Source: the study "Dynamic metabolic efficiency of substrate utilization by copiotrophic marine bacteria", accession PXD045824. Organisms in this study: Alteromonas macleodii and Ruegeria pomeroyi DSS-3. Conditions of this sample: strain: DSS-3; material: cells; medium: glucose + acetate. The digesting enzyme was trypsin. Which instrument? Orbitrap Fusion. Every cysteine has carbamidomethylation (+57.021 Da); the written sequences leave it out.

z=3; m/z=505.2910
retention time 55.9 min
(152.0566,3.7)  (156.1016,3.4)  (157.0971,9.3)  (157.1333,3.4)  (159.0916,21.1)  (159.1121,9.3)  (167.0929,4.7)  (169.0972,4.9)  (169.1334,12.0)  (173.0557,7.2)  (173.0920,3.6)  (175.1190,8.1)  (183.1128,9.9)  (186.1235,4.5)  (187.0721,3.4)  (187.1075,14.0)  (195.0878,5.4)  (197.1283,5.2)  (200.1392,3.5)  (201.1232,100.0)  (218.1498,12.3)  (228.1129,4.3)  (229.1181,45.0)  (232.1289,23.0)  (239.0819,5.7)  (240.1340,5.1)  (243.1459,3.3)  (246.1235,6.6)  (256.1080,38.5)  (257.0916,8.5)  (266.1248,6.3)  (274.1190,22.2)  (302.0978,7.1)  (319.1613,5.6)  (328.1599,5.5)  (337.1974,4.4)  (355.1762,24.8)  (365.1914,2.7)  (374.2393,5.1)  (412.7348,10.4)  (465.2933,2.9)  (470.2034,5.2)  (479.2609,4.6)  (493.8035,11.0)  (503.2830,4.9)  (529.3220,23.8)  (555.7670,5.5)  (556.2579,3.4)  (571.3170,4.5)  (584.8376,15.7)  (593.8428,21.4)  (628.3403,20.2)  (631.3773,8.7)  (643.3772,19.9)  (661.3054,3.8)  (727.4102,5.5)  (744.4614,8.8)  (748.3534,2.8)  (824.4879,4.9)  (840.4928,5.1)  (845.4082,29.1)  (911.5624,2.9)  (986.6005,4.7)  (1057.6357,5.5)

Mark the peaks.
218.1498 -> y2 +AK, 159.1121 -> y3++ +V, 374.2393 -> y4 +G, 503.2830 -> y5 +E, 631.3773 -> y6 +K, 744.4614 -> y7 +I, 465.2933 -> y9++ +GK, 986.6005 -> y10 +G, 493.8035 -> y10++, 1057.6357 -> y11 +A, 529.3220 -> y11++, 593.8428 -> y12++ +E, 643.3772 -> y13++ +V, 229.1181 -> b2 +DL, 200.1392 -> y2-H2O, 911.5624 -> y9-H2O, 584.8376 -> y12-H2O++, 201.1232 -> a2, 157.0971 -> internal GV, 186.1235 -> internal GK, 187.0721 -> internal EG, 243.1459 -> internal GGK

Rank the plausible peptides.
- DLVEAGGKIKEGVAK	very high, 99%